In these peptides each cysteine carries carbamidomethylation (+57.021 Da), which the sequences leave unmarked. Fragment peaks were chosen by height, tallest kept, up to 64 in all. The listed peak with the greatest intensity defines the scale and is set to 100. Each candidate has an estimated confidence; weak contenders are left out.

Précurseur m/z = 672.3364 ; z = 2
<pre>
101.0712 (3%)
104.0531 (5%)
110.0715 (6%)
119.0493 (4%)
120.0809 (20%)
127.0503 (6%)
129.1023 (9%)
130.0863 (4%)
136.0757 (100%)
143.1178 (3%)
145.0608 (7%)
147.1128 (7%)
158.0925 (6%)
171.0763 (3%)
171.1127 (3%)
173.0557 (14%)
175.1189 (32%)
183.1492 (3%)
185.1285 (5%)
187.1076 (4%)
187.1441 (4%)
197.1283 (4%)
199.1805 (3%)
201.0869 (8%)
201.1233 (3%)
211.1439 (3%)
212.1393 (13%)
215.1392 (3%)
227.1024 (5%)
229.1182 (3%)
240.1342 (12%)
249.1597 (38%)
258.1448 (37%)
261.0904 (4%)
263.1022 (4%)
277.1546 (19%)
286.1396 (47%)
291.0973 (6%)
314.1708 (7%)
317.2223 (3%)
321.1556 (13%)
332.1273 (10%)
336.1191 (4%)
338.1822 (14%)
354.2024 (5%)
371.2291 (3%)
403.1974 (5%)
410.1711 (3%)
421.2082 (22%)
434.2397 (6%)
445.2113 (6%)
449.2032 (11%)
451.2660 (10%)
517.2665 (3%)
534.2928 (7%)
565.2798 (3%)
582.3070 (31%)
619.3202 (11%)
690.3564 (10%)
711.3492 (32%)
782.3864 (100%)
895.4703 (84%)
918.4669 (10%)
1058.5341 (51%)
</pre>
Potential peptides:
#1 N(deam)GLYLAEMLYR | very strong, 98%
Chemical formula: C61H94N14O18S; Precursor error: -0.7 ppm; Taxon: Plasmodium falciparum
Fragment annotation: y_1 +R = 175.1189, y_2 +Y = 338.1822, y_3 +L = 451.2660, y_4 +M = 582.3070, y_5 +E = 711.3492, y_6 +A = 782.3864, y_7 +L = 895.4703, y_8 +Y = 1058.5341, b_2 +N(deam)G = 173.0557, b_3 +L = 286.1396, b_4 +Y = 449.2032, y_1-NH3 = 158.0925, y_2-NH3 = 321.1556, y_3-NH3 = 434.2397, y_4-NH3 = 565.2798, a_2 = 145.0608, a_3 = 258.1448, a_4 = 421.2082, int(GL-CO) = 143.1178, int(GL) = 171.1127, int(LA) = 185.1285, int(AE) = 201.0869, int(LY-CO) = 249.1597, int(EM) = 261.0904, int(LY) = 277.1546, int(LAE) = 314.1708, int(AEM) = 332.1273, int(LAEM) = 445.2113, imm. M = 104.0531, imm. Y = 136.0757

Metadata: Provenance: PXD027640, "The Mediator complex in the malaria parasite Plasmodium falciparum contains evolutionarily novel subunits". Origin (species): Plasmodium falciparum 3D7. The study asks whether Plasmodium falciparum has a Mediator complex. It identifies interaction partners of the conserved Mediator subunit PfMed31 by co-immunoprecipitation of HA-tagged PfMed31 from parasites, followed by mass spectrometry. Only one pull-down run is deposited. Experimental condition: strain: 3D7; genotype: PfMed31 HA-tagged; treatment: bait: PfMed31-HA. Enzyme: trypsin. The instrument used was Q Exactive.